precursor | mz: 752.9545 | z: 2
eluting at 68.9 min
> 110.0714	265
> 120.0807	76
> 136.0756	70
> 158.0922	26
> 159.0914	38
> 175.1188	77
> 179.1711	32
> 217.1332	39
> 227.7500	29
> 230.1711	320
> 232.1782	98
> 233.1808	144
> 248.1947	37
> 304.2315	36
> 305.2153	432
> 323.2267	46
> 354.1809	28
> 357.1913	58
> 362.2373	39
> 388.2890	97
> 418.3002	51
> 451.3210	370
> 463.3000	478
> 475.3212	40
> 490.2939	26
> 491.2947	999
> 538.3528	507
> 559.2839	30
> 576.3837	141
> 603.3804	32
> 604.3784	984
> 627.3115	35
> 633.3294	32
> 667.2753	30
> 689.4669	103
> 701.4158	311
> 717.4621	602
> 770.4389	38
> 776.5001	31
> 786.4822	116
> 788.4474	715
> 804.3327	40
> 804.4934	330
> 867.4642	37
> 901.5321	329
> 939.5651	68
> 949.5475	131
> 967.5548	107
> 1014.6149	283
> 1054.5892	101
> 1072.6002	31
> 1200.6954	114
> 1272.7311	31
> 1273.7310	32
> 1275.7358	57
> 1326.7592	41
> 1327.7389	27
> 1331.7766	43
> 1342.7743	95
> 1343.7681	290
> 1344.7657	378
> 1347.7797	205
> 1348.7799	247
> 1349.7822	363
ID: (tmtpro)-WLISYSK(tmtpro) (prob. 0.99)
Chemical formula: C60[13C]14H115N11[15N]4O17
Error: -0.1 ppm
Share of listed intensity explained: 66%
Bonds covered: 6 of 6
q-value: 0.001
Source protein: V-type proton ATPase catalytic subunit A (ATP6V1A, P38606)
Organism: Homo sapiens
Measured neutral mass: 1503.894 Da
Termini: one end was not made by the enzyme
Order taken from the database: none
Ion assignments:
136.0756 imm(Y)
159.0914 imm(W)
305.2153 intact tag
451.3210 y1
463.3000 a1
491.2947 b1
538.3528 y2
576.3837 a2
604.3784 b2
689.4669 a3
701.4158 y3
717.4621 b3
770.4389 y4-18
776.5001 a4
786.4822 b4-18
788.4474 y4
804.4934 b4
901.5321 y5
939.5651 a5
949.5475 b5-18
967.5548 b5
1014.6149 y6
1054.5892 b6

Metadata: The sample is from Homo sapiens. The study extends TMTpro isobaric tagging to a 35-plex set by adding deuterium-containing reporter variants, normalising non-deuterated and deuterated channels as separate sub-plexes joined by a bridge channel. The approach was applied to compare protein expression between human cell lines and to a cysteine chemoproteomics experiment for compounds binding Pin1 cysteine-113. Sample details: material: cells. The protease used was trypsin. Fragmentation was carried out by HCD.